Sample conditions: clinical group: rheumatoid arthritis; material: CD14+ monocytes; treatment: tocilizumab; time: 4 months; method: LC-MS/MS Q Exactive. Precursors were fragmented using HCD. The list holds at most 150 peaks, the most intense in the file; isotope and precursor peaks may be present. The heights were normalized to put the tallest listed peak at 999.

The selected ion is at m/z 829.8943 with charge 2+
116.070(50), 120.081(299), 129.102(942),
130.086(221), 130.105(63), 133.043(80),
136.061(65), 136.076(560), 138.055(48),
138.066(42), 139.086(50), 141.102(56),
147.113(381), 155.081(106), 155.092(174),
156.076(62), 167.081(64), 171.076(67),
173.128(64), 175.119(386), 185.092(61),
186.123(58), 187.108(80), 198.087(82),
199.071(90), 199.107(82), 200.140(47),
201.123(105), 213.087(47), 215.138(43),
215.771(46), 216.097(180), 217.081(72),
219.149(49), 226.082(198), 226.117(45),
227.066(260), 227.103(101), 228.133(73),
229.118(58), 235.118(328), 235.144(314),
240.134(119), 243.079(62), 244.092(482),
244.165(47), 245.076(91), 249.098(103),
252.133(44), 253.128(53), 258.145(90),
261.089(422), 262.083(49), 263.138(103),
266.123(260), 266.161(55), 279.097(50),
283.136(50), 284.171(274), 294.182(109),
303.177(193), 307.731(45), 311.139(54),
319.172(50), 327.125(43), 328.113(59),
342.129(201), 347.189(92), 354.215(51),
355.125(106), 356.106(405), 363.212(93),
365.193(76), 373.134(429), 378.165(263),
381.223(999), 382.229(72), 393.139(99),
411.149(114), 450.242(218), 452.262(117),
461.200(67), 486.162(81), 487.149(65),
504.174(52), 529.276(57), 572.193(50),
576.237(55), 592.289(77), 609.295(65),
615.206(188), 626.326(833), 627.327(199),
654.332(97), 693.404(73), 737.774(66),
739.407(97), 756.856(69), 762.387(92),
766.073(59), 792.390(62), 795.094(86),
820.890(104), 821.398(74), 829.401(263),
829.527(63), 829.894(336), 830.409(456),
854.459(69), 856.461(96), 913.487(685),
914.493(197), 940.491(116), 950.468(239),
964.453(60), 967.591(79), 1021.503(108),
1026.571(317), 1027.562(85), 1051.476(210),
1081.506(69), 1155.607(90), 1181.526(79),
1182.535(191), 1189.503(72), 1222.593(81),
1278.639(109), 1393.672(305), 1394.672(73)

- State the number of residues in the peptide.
  14 residues in total.

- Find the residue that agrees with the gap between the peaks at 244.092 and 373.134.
  It works out to 129.042, which fits glutamate (E) (residue mass 129.043).

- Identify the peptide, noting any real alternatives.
  * QDEMEIGYIQAPHK - 99%

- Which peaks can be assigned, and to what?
  129.102 y1-18; 130.086 y1-17; 130.105 y1-18 M+1; 136.076 imm. Y; 147.113 y1; 216.097 a2; 226.082 b2-18; 227.066 b2-17; 244.092 b2; 266.161 y2-18; 284.171 y2; 355.125 b3-18; 356.106 b3-17; 363.212 y3-18; 373.134 b3; 381.223 y3; 382.229 y3 M+1; 452.262 y4; 486.162 b4-18; 487.149 b4-17; 504.174 b4; 615.206 b5-18; 693.404 y6; 820.890 precursor-18(2+); 821.398 precursor-18(2+) M+1; 829.894 precursor(2+); 856.461 y7; 913.487 y8; 914.493 y8 M+1; 1026.571 y9; 1155.607 y10

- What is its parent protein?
  Protein-arginine deiminase type-4 (PADI4, Q9UM07), residues 349 to 362.

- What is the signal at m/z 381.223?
  m/z 381.223 is labelled y3, which refers to the last 3 residues (PHK), charge 1+.

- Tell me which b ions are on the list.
  b2, b3 and b4.